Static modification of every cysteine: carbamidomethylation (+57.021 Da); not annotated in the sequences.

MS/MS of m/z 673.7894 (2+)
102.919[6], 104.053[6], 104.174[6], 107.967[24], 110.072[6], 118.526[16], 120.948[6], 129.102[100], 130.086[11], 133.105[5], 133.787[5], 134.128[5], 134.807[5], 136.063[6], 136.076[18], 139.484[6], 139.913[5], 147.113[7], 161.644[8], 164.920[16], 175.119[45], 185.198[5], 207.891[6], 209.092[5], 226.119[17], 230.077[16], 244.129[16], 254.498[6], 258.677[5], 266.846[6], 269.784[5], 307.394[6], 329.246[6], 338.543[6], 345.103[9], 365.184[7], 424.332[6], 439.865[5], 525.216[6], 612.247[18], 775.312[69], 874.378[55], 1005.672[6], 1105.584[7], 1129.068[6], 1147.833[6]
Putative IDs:
#1 DNDKVYSCSMK (0.99)
Modifications: only the fixed ones | Formula: C54H87N15O21S2 | Calculated mass: 1345.5642 Da | Precursor mass error: +0.0 ppm | Explained intensity: 52% | Bond coverage: 8 of 10 | Protein match: Leucine-rich PPR motif-containing protein, mitochondrial (Lrpprc, Q6PB66) | Position in protein: 1314-1324 | Organism: Mus musculus | Measured neutral mass: 1345.564 Da | Order not shown by the fragments: D1-N2, S9-M10
Labelled peaks:
129.102  y1-H2O
775.312  y6
874.378  y7
612.247  y5
136.076  immonium Y
230.077  b2
130.086  y1-NH3
345.103  b3
147.113  y1
365.184  y3
525.216  y4
104.053  immonium M

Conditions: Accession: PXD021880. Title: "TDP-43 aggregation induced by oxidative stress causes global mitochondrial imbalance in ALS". Derived from Mus musculus. The proteins underwent trypsin digestion. The mass spectrometer was Q Exactive HF. Where isotope peaks gave a fragment's charge, it was converted to its singly charged m/z.